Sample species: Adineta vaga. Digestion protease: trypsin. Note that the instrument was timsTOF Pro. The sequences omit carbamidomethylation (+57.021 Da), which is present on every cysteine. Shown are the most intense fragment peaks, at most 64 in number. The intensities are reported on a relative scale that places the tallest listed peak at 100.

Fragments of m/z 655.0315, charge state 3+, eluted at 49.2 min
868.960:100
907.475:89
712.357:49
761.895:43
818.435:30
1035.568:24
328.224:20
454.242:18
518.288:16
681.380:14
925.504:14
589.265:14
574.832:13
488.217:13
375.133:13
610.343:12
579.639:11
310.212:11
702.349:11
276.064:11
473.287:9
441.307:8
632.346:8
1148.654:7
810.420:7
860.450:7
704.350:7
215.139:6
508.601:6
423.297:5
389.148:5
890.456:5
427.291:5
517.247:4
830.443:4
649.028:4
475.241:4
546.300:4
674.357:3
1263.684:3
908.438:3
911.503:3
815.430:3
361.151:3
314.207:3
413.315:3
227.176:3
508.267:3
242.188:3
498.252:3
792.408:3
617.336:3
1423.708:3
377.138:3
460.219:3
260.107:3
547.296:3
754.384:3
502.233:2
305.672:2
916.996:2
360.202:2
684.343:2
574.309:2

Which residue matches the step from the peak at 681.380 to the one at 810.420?
That is a gap of 129.040, so it matches glutamate (E) (residue mass 129.043).

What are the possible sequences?
IITLVCDIKPEAHINAR (99%)

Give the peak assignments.
- y15^2+, 868.960
- y8, 907.475
- y12^2+, 712.357
- y13^2+, 761.895
- y14^2+, 818.435
- y9, 1035.568
- b3, 328.224
- y8^2+, 454.242
- y9^2+, 518.288
- y6, 681.380
- y16^2+, 925.504
- y10^2+, 574.832
- int. LVCD, 488.217
- int. VCD, 375.133
- y5, 610.343
- y15^3+, 579.639
- b3-H2O, 310.212
- int. CD, 276.064
- y4, 473.287
- b4, 441.307
- y11^2+, 632.346
- y10, 1148.654
- y7, 810.420
- y15-NH3^2+, 860.450
- int. IT, 215.139
- b4-H2O, 423.297
- int. CDI, 389.148
- y8-NH3, 890.456
- int. ITLV, 427.291
- int. CDIK, 517.247
- prec-H2O^3+, 649.028
- y11, 1263.684
- b7, 815.430
- int. TLV, 314.207
- a4, 413.315
- b2, 227.176
- int. IK, 242.188
- y7-H2O, 792.408
- y16^3+, 617.336
- y12, 1423.708
- int. VC, 260.107
- y5^2+, 305.672
- y16-NH3^2+, 916.996
- y3, 360.202